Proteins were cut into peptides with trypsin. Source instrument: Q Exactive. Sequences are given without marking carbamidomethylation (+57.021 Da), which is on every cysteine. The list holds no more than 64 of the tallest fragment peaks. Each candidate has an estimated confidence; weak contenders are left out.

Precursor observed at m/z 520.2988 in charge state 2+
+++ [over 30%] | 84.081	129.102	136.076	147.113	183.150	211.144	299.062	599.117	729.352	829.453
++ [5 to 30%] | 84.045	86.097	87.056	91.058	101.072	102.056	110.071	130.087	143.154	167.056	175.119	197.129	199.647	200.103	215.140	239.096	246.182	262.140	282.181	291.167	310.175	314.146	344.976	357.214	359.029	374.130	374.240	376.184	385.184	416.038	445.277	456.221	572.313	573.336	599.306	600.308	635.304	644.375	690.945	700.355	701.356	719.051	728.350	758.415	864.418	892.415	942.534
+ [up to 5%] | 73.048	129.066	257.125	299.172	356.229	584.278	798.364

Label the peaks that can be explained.
147.113 is y1 | 246.182 is y2 | 374.240 is y3 | 445.277 is y4 | 573.336 is y5 | 644.375 is y6 | 758.415 is y7 | 829.453 is y8 | 942.534 is y9 | 211.144 is b2 | 282.181 is b3 | 129.102 is y1-18 | 130.087 is y1-17 | 356.229 is y3-18 | 357.214 is y3-17 | 183.150 is a2 | 200.103 is internal-AQ | 257.125 is internal-ANA | 299.172 is internal-LAN | 314.146 is internal-NAQ | 385.184 is internal-ANAQ | 84.045 is immonium Q-17 | 84.081 is immonium K-17 | 86.097 is immonium L/I | 87.056 is immonium N | 101.072 is immonium Q

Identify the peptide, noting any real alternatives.
#1 PLANAQAQVK (very strong, 99%)

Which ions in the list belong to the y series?
y1, y2, y3, y4, y5, y6, y7, y8 and y9.

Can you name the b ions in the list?
b2 and b3.